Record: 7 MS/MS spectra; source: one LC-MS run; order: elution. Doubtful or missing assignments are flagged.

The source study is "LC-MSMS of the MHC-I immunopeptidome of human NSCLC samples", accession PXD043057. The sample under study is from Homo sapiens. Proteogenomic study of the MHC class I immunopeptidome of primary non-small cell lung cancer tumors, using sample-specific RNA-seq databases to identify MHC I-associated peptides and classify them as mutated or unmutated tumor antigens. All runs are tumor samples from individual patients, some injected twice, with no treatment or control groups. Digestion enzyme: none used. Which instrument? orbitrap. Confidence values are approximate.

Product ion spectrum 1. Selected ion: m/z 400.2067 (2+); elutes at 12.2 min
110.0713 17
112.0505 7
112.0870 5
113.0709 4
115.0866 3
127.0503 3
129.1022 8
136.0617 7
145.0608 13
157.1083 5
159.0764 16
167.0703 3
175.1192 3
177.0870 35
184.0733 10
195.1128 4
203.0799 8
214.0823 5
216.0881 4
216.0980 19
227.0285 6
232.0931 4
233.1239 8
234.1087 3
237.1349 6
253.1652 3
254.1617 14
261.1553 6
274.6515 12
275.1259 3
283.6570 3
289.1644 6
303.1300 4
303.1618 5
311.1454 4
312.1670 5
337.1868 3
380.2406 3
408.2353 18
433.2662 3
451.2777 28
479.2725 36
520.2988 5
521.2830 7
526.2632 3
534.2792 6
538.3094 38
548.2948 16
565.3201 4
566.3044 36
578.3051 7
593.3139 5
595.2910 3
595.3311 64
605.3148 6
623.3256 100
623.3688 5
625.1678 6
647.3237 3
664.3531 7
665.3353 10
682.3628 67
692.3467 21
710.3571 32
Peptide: RPPGASGSA
Reliability: 0.95
Peaks accounted for:
mz,ion
623.3256,b7
682.3628,a8
595.3311,a7
538.3094,a6
479.2725,b5
566.3044,b6
177.0870,y2
710.3571,b8
451.2777,a5
692.3467,b8-H2O
216.0980,y3-H2O
408.2353,b4
159.0764,y2-H2O
548.2948,b6-H2O
254.1617,b2
145.0608,int. SG
274.6515,b6-H2O++
605.3148,b7-H2O
237.1349,b2-NH3
303.1618,b7-H2O++
112.0870,imm R-NH3
312.1670,b7++
214.0823,int. SGS-H2O
195.1128,int. PP
232.0931,int. SGS
303.1300,y4-H2O
283.6570,b6++
380.2406,a4
234.1087,y3
127.0503,int. SG-H2O

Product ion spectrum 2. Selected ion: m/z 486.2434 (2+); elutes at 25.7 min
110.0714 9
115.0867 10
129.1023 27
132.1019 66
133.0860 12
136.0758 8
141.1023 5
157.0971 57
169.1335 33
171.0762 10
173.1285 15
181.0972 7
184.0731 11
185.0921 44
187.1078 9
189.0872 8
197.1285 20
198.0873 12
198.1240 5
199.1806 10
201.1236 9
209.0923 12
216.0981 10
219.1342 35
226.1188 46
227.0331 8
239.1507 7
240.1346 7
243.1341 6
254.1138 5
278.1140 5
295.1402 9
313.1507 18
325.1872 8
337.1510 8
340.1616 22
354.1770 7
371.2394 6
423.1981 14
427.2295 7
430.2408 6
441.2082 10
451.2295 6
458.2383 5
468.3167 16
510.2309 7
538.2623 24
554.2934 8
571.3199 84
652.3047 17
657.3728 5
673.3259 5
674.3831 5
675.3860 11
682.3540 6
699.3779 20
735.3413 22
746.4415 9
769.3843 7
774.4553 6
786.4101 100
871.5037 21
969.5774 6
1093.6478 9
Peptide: SPQPQNTSL
Reliability: 0.95
Peaks accounted for:
mz,ion
132.1019,y1
157.0971,a2
185.0921,b2
219.1342,y2
538.2623,b5
735.3413,b7-H2O
340.1616,int. PQN
313.1507,b3
652.3047,b6
441.2082,int. PQNT
295.1402,b3-H2O
201.1236,y2-H2O
354.1770,int. QPQ
769.3843,y7-H2O
451.2295,int. PQPQ

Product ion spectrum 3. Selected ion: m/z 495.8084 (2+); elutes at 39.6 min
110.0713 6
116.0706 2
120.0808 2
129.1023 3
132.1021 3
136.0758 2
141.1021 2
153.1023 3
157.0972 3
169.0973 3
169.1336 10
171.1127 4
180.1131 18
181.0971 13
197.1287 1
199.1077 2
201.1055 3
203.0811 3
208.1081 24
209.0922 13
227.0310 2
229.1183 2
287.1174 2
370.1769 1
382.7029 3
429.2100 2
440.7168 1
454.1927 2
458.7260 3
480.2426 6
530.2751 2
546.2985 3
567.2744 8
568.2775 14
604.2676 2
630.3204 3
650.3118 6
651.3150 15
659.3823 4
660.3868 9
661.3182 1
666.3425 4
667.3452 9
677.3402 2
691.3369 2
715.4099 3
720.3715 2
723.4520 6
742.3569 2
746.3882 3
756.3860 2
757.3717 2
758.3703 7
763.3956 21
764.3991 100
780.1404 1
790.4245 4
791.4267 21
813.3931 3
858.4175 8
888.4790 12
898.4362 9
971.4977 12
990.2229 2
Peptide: not identified

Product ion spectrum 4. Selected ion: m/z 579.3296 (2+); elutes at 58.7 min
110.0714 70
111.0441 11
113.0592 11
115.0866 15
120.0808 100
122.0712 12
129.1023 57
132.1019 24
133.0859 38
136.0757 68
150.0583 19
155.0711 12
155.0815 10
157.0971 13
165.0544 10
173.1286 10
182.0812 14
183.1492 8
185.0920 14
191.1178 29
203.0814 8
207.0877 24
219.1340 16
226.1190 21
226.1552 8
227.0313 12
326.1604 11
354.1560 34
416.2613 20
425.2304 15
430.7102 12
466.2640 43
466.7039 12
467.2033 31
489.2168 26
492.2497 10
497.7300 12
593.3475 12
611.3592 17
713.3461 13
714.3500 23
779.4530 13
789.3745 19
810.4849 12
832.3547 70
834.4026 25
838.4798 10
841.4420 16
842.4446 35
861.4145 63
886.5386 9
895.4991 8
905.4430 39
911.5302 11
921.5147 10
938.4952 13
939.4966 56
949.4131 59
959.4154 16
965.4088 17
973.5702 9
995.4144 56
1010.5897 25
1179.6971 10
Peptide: SPSPRISLTSL
Reliability: 0.65
Peaks accounted for:
mz,ion
132.1019,y1
219.1340,y2
185.0920,b2
157.0971,a2
810.4849,a8
921.5147,b9-H2O
838.4798,b8
973.5702,y9
886.5386,y8

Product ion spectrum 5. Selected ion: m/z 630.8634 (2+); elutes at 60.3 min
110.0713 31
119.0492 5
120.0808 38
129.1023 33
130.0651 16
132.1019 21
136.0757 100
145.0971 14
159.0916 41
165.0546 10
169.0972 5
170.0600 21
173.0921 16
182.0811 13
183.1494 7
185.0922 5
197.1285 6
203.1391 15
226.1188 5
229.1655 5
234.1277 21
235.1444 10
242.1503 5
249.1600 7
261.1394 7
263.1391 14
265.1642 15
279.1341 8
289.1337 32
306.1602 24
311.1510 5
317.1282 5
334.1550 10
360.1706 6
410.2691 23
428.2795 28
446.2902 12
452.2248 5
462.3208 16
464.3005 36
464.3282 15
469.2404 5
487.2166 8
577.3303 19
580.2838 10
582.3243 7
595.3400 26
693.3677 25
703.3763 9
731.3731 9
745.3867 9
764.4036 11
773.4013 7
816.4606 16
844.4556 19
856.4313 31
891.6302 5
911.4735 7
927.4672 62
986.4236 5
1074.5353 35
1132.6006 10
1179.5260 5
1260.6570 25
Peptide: IPDKQYVLTAL
Reliability: 0.80
Peaks accounted for:
mz,ion
136.0757,imm Y
132.1019,y1
844.4556,b7
816.4606,a7
203.1391,y2
745.3867,b6
582.3243,b5
183.1494,a2
Probably mixed in: WFAYIQNRY (2+), giving y1 182.0811, b2 334.1550, y3 452.2248, y4 580.2838, y5 693.3677, y6 856.4313, y7 927.4672, y8 1074.5353

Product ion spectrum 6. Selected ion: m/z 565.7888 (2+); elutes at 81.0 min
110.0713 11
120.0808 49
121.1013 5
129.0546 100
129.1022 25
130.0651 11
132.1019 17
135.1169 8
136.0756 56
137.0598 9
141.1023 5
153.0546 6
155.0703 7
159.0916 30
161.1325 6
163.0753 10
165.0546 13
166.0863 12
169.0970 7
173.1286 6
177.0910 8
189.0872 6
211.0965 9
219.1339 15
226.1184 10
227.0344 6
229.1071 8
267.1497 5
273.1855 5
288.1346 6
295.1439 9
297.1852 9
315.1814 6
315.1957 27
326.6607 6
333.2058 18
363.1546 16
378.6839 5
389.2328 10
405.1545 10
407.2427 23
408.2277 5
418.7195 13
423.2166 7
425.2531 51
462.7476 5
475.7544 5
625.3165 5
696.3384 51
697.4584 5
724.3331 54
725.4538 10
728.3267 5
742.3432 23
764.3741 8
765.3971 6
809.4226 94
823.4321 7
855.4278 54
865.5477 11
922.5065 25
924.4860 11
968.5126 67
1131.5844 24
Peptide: not identified

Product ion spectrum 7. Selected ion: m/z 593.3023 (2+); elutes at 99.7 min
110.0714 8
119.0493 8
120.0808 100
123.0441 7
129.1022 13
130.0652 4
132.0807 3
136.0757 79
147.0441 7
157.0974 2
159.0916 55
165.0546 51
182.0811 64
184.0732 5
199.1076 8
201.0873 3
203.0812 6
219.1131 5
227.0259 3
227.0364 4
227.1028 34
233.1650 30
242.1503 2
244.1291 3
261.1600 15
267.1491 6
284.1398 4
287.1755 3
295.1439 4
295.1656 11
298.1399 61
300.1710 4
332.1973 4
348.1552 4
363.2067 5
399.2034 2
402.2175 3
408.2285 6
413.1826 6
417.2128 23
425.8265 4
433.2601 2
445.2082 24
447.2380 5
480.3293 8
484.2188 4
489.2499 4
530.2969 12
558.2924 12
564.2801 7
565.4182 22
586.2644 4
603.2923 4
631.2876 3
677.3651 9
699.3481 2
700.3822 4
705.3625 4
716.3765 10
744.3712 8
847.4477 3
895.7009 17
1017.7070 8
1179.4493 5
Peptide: FLWPEAFLY
Reliability: 0.85
Peaks accounted for:
mz,ion
120.0808,imm F
136.0757,imm Y
182.0811,y1
298.1399,int. PEA
159.0916,imm W
227.1028,int. PE
233.1650,a2
445.2082,int. PEAF
261.1600,b2
558.2924,int. PEAFL
295.1656,y2
716.3765,a6
199.1076,int. PE-CO
744.3712,b6
413.1826,int. WPE
447.2380,b3
219.1131,int. AF
484.2188,int. WPEA
300.1710,int. LW
284.1398,int. WP
332.1973,int. AFL
348.1552,int. EAF
201.0873,int. EA